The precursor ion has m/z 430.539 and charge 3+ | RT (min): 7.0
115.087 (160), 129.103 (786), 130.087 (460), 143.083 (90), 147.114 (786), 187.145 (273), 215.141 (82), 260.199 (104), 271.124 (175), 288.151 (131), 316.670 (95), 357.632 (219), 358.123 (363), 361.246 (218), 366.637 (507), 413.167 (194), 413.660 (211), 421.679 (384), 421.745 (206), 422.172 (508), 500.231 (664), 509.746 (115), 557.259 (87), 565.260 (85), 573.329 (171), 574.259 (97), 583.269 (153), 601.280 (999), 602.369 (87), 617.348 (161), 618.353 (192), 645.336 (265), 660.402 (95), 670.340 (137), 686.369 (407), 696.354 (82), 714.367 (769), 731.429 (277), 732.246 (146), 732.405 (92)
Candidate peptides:
1) AAEDDGEGIEKR (confidence 0.90)
Mods: none | Formula: C51H84N16O23 | Theoretical neutral mass: 1288.5895 Da | Share of listed intensity explained: 22% | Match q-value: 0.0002
Assigned peaks:
ion	m/z
a2	115.087
b2	143.083
y9^2	509.746
y10-H2O^2	565.260
y10^2	574.259
y11-NH3^2	601.280
y5	602.369
y6-NH3	714.367

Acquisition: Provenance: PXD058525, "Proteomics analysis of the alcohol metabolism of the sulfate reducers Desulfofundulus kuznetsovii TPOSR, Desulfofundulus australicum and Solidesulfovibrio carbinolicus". Sample details: material: cells; genotype: wild type; treatment: electron donor: ethanol; dose: 20 mM; medium: sulfate basal medium with cobalt and vitamin B12; time: mid-exponential phase. Protease used: trypsin. MS2 spectra: HCD, acquired on Orbitrap Exploris 480.